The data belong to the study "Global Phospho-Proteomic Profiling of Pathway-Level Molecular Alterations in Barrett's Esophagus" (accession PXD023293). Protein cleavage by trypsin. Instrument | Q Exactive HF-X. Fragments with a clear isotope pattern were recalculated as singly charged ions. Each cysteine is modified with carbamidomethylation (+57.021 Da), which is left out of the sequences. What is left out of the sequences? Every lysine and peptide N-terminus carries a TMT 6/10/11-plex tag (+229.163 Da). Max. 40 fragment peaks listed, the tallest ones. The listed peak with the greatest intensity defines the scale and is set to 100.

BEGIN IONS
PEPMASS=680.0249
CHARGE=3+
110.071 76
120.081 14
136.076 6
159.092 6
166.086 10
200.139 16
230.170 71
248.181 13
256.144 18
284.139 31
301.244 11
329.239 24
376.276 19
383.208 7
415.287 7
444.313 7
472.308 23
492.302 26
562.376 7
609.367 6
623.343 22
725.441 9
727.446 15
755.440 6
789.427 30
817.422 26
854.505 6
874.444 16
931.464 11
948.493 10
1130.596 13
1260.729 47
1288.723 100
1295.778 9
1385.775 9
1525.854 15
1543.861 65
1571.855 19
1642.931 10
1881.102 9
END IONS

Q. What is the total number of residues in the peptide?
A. 14 residues.

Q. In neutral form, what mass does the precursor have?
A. From (m/z − 1.00728) × 3 we get 2037.053 Da.

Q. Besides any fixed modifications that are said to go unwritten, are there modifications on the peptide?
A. Negative.

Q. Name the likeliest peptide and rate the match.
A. VYMGHGGKPWVSDF (99%)

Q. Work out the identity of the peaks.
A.
m/z 110.071: Imm-H
m/z 120.081: Imm-F
m/z 136.076: Imm-Y
m/z 159.092: Imm-W
m/z 166.086: y1
m/z 230.170: intact tag
m/z 256.144: int. PW-CO
m/z 284.139: int. PW
m/z 301.244: a1
m/z 329.239: b1
m/z 383.208: int. PWV
m/z 415.287: int. GK
m/z 472.308: int. GGK
m/z 492.302: b2
m/z 609.367: int. HGGK
m/z 623.343: b3
m/z 789.427: a5
m/z 817.422: b5
m/z 874.444: b6
m/z 931.464: b7
m/z 1260.729: a8
m/z 1288.723: b8
m/z 1385.775: b9
m/z 1543.861: a10
m/z 1571.855: b10